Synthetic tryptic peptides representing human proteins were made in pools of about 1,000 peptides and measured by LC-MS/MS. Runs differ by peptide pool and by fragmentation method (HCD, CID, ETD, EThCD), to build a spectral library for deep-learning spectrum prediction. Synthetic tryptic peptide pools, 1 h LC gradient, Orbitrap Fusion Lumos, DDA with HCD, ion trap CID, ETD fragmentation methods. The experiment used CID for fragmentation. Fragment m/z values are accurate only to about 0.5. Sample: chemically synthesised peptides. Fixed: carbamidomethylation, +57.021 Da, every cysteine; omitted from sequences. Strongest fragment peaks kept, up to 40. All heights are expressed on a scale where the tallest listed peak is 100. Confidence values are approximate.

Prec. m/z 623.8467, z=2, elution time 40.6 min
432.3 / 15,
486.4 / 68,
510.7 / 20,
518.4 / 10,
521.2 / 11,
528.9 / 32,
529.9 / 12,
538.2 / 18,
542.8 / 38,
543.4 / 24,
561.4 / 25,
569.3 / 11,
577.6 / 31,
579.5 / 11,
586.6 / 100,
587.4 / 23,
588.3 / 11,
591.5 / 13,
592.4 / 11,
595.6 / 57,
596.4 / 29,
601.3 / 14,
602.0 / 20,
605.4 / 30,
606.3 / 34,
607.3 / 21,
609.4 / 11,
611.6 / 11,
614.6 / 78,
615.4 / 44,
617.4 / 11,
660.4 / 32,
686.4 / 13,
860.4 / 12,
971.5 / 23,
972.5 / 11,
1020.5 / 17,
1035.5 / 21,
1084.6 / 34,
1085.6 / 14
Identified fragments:
y4	432.3
y5	561.4
y6	660.4
y8	860.4
y9	1020.5
y9++	510.7
b6	686.4
b8	971.5
b8++	486.4
b9	1084.6
b9++	542.8
b10++	586.6
b5-H2O	569.3
parent-H2O++	614.6
b8 13C	972.5
b9 13C	1085.6
Candidate peptides: {"ILCSLVERISG": 0.99}
PTMs: only the fixed ones; Formula: C53H95N15O17S; Theoretical neutral mass: 1245.6751 Da; Matched intensity: 50%; Bond coverage: 8 of 10; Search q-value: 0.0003; Measured neutral mass: 1245.679 Da; Specificity: one end was not made by the enzyme; Order not fixed by the main ion series: S4-L5